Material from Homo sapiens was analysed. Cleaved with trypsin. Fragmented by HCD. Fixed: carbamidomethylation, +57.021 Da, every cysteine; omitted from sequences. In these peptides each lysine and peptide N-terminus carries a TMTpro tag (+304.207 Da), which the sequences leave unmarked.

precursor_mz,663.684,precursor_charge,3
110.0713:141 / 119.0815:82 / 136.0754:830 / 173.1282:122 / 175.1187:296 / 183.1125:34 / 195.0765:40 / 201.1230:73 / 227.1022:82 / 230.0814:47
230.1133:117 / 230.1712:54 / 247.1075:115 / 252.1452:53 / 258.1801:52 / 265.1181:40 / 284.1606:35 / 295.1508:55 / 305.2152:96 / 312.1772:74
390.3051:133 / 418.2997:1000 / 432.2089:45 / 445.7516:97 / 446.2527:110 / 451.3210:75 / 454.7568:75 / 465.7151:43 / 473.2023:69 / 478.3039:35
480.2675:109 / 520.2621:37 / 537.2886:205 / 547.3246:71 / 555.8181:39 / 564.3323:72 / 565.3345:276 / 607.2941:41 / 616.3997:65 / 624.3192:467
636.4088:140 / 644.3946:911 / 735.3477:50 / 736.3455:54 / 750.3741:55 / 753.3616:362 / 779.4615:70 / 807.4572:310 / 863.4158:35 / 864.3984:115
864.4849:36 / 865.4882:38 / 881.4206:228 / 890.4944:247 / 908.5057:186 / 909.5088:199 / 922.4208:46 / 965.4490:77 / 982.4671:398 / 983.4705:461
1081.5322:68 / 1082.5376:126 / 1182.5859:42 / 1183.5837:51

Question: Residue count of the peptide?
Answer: A total of 15 residues.

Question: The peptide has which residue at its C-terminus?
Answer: Residue: arginine (R).

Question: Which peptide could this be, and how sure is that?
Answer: LPEYTVTQESGPAHR, 99%

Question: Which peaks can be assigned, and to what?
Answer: b1 at 418.2997, b3 at 644.3946, Imm-Y at 136.0754, y6 at 624.3192, y9 M+1 at 983.4705, y9 at 982.4671, y7 at 753.3616, b4 at 807.4572, y1 at 175.1187, b5-H2O at 890.4944, y8 at 881.4206, y5 at 537.2886, b5 M+1 at 909.5088, b5 at 908.5057, Imm-H at 110.0713, a1 at 390.3051, int. TV-CO at 173.1282, int. TQ at 230.1133, int. YT-H2O at 247.1075, y8-NH3 at 864.3984, y4 at 480.2675, whole tag at 305.2152, int. PE at 227.1022, y9-NH3 at 965.4490, y2 at 312.1772, int. TV at 201.1230, a4 at 779.4615, y10 at 1081.5322, a3 at 616.3997, y2-NH3 at 295.1508, y11 M+1 at 1183.5837, y7-H2O at 735.3477, y8-H2O²⁺ at 432.2089, y11 at 1182.5859, y6-NH3 at 607.2941, int. YT at 265.1181, y5-NH3 at 520.2621, y8-H2O at 863.4158, int. TV-H2O at 183.1125